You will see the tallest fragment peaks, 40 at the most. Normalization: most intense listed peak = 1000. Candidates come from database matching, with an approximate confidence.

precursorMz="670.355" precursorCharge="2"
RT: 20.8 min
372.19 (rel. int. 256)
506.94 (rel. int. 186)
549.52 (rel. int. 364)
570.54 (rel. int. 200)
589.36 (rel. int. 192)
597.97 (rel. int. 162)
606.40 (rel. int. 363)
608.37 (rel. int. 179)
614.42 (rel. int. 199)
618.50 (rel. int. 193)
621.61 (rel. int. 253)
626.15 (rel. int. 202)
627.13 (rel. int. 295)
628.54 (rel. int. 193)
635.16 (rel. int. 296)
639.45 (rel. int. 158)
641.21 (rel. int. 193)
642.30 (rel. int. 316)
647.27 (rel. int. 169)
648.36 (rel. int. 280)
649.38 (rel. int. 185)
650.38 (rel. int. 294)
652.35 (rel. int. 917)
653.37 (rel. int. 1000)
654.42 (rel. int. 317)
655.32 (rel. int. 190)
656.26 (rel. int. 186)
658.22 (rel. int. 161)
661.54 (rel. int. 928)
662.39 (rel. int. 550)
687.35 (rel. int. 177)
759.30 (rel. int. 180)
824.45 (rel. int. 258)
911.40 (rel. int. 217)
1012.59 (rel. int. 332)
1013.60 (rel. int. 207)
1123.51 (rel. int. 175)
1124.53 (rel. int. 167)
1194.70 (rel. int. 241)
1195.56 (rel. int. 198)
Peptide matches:
1. LEWSPVHKSEK: good
Modifications: none
Elemental formula: C61H94N16O18
Calculated mass: 1338.6932 Da
Bond coverage: 4 of 10
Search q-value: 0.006
Measured neutral mass: 1338.695 Da
Order not shown by the fragments: L1-E2, P5-V6, H7-K11
What each peak is: 549.52 (y9 2+), 628.54 (y5), 661.54 (precursor-H2O 2+), 824.45 (y7), 911.40 (y8)

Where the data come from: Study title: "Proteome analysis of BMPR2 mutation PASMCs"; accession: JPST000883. Biological source: Mus musculus. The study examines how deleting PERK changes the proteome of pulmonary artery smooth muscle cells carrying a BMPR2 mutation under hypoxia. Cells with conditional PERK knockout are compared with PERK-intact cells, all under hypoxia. The sample: material: pulmonary artery smooth muscle cells; genotype: BMPR2 mutant, PERK conditional knockout; treatment: hypoxia. Proteins were digested with trypsin. Data were collected on Orbitrap Fusion ETD. Expect fragment mass errors of up to 0.5 m/z.